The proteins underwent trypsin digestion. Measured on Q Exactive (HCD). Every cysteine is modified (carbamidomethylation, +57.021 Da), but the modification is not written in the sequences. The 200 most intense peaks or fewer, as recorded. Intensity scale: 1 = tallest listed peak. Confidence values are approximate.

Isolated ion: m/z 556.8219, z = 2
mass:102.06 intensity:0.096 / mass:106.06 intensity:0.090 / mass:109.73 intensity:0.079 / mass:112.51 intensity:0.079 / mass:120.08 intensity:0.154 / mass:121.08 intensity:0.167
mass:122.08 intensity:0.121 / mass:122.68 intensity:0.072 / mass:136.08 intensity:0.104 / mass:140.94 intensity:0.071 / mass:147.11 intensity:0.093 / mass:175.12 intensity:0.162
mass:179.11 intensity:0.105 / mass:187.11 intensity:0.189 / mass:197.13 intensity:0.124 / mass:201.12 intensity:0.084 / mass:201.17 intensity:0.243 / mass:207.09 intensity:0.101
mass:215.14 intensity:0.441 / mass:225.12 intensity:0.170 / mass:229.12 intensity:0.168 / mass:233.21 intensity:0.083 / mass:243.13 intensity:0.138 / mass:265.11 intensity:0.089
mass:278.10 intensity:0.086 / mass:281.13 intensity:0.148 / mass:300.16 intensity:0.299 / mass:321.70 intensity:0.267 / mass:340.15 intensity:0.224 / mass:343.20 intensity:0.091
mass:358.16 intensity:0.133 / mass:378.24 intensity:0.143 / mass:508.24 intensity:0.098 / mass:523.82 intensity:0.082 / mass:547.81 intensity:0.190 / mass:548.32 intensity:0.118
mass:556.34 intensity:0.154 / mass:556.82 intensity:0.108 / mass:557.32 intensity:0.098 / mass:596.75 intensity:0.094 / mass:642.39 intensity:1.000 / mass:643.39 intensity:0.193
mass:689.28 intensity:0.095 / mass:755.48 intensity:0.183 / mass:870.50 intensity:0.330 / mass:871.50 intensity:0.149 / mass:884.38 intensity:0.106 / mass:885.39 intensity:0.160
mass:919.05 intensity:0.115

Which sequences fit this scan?
ELDLPLKER [95%]

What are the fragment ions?
a1 = 102.06 | y1 = 175.12 | internal LD-CO = 201.12 | a2 = 215.14 | b2-H2O = 225.12 | internal LD = 229.12 | b2 = 243.13 | y5++ = 321.70 | b3-H2O = 340.15 | b3 = 358.16 | y6++ = 378.24 | precursor-H2O++ = 547.81 | precursor-H2O++ isotope = 548.32 | precursor++ = 556.82 | precursor++ isotope = 557.32 | y5 = 642.39 | y5 isotope = 643.39 | y6 = 755.48 | y7 = 870.50 | y7 isotope = 871.50